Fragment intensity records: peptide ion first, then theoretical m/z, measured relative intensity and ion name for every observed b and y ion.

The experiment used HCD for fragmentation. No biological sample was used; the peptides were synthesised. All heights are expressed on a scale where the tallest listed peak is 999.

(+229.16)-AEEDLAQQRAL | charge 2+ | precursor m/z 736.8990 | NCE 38
132.102=30 "y1"
203.139=50 "y2"
301.207=230 "b1"
359.240=70 "y3"
430.250=220 "b2"
487.299=70 "y4"
559.292=140 "b3"
615.357=60 "y5"
635.833=260 "b9²⁺"
671.352=60 "b10²⁺"
674.319=999 "b4"
686.394=170 "y6"
787.404=410 "b5"
799.478=659 "y7"
858.441=390 "b6"
914.505=90 "y8"
986.499=160 "b7"
1043.548=100 "y9"
1114.558=60 "b8"
1172.591=90 "y10"

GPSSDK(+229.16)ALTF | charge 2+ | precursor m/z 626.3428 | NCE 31
155.081=539 "b2"
166.086=330 "y1"
242.114=380 "b3"
267.134=999 "y2"
329.146=60 "b4"
380.218=50 "y3"
401.219=120 "b6²⁺"
436.737=290 "b7²⁺"
444.173=120 "b5"
493.279=410 "b8²⁺"
597.832=130 "y9²⁺"
801.430=549 "b6"
808.513=380 "y5"
872.468=879 "b7"
923.540=290 "y6"
985.552=889 "b8"
1010.572=579 "y7"
1086.599=70 "b9"
1097.604=929 "y8"

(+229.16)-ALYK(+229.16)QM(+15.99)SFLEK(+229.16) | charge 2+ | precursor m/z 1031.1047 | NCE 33
301.207=330 "b1"
376.276=999 "y1"
414.291=360 "b2"
505.318=370 "y2"
577.355=290 "b3"
618.402=210 "y3"
722.407=90 "b8²⁺"
742.931=100 "y8²⁺"
765.471=210 "y4"
778.949=100 "b9²⁺"
824.463=140 "y9²⁺"
843.470=140 "b10²⁺"
852.503=220 "y5"
881.005=200 "y10²⁺"
934.613=450 "b4"
1062.671=350 "b5"

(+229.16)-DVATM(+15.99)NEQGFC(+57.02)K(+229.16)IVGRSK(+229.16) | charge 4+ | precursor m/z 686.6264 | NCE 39
345.197=999 "b1"
376.276=400 "y1"
388.253=30 "y5²⁺"
444.266=609 "b2"
463.308=230 "y2"
515.303=779 "b3"
537.325=70 "y10³⁺"
580.011=100 "y11³⁺"
616.350=509 "b4"
619.409=40 "y3"
623.026=70 "y12³⁺"
661.040=30 "y13³⁺"
676.430=110 "y4"
703.439=70 "y8²⁺"
763.386=60 "b5"
775.499=60 "y5"
776.974=70 "y9²⁺"
805.484=220 "y10²⁺"
869.514=160 "y11²⁺"
888.583=50 "y6"
934.035=40 "y12²⁺"

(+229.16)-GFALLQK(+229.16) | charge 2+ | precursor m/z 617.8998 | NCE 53
287.192=649 "b1"
376.276=240 "y1"
434.260=999 "b2"
504.334=130 "y2"
505.297=989 "b3"
617.418=100 "y3"
618.381=410 "b4"
731.465=70 "b5"

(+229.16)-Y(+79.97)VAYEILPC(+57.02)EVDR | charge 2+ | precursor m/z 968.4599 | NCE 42
175.119=999 "y1"
290.146=80 "y2"
389.214=170 "y3"
473.200=889 "b1"
518.257=60 "y4"
572.268=360 "b2"
643.305=559 "b3"
775.340=500 "y6"
806.369=330 "b4"
888.424=140 "y7"
935.411=709 "b5"
1001.508=180 "y8"
1048.495=230 "b6"
1130.551=60 "y9"
1161.579=50 "b7"
1293.614=80 "y10"
1364.651=150 "y11"
1463.720=80 "y12"

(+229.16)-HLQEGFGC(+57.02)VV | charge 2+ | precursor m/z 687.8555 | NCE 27
118.086=10 "y1"
217.155=170 "y2"
367.229=50 "b1"
377.185=60 "y3"
397.722=130 "b5²⁺"
434.207=20 "y4"
471.256=190 "b6²⁺"
480.313=80 "b2"
499.766=380 "b7²⁺"
579.782=999 "b8²⁺"
581.275=20 "y5"
608.372=130 "b3"
629.316=240 "b9²⁺"
638.297=30 "y6"
737.414=120 "b4"
767.339=20 "y7"
794.436=100 "b5"
941.504=180 "b6"
998.526=170 "b7"
1158.556=170 "b8"
1257.625=10 "b9"

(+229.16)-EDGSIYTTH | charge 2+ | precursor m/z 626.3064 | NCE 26
156.077=999 "y1"
257.124=380 "y2"
358.172=180 "y3"
359.213=30 "b1"
474.240=230 "b2"
521.235=110 "y4"
618.293=120 "b4"
731.377=450 "b5"
778.373=80 "y7"
893.400=20 "y8"
894.441=529 "b6"
995.488=539 "b7"
1096.536=839 "b8"

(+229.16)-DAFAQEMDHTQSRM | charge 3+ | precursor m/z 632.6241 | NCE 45
150.058=30 "y1"
306.159=50 "y2"
345.197=699 "b1"
380.182=20 "y6²⁺"
393.191=80 "y3"
416.234=999 "b2"
521.250=100 "y4"
563.303=909 "b3"
622.298=180 "y5"
634.340=360 "b4"
759.357=140 "y6"
762.398=130 "b5"
874.384=60 "y7"
891.441=40 "b6"
1005.424=20 "y8"
1137.508=20 "b8"

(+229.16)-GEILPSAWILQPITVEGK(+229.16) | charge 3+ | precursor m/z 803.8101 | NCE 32
376.276=87 "y1"
433.297=293 "y2"
486.800=185 "y7²⁺"
529.318=65 "b3"
562.340=358 "y3"
642.402=445 "b4"
661.408=174 "y4"
762.456=293 "y5"
826.487=65 "b6"
875.540=65 "y6"
897.524=673 "b7"
972.593=999 "y7"
1083.604=391 "b8"
1100.651=109 "y8"
1196.688=119 "b9"
1213.735=65 "y9"
1309.772=65 "b10"
1437.830=54 "b11"

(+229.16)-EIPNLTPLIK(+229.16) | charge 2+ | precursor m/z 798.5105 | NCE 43
359.213=999 "b1"
376.276=290 "y1"
472.297=330 "b2"
489.360=150 "y2"
569.350=20 "b3"
602.444=30 "y3"
683.393=100 "b4"
699.497=370 "y4"
796.477=50 "b5"
800.544=60 "y5"
897.524=50 "b6"
913.628=20 "y6"
1107.661=10 "b8"
1124.724=40 "y8"